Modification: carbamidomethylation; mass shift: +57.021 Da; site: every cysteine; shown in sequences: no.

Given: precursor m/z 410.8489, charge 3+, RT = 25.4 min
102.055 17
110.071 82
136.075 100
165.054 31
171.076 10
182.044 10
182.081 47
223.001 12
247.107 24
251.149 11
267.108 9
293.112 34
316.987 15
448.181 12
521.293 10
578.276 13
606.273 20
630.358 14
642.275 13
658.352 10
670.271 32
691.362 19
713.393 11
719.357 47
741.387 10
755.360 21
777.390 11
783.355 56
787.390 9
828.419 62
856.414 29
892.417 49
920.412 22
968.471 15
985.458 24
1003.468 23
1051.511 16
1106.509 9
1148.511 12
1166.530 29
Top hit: DM(ox)NRHLHEY
Certainty: near certain, 99%
Lower-ranked matches: none in contention
Calculated mass: 1229.5248 Da
Error: +0.1 ppm
Intensity explained: 67%
Backbone bonds with an ion: 6 of 8
Order taken from the database: D1-M2, N3-R4
Identified fragments: 136.075 [Imm-Y], 110.071 [Imm-H], 783.355 [b6], 892.417 [a7], 182.081 [y1], 719.357 [b6-CH4SO], 293.112 [y2-H2O], 670.271 [b5], 856.414 [b7-CH4SO], 985.458 [b8-CH4SO], 920.412 [b7], 755.360 [a6], 606.273 [b5-CH4SO], 102.055 [Imm-E], 1051.511 [y8-CH4SO], 968.471 [y7], 642.275 [a5], 448.181 [y3], 251.149 [int HL], 521.293 [int NRHL], 267.108 [b4(2+)]

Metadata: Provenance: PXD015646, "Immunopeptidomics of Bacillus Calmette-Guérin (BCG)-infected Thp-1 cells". Sample details: organism: Homo sapiens infected with Mycobacterium bovis BCG; strain: THP-1; material: macrophage-like cells (PMA-differentiated); treatment: infection with BCG-GFP; extract: HLA class I-bound peptides (W6/32 immunoprecipitation); fraction: pooled even HPLC fractions. Proteolytic digestion was not part of the sample preparation. Spectrometer: Orbitrap Fusion Lumos.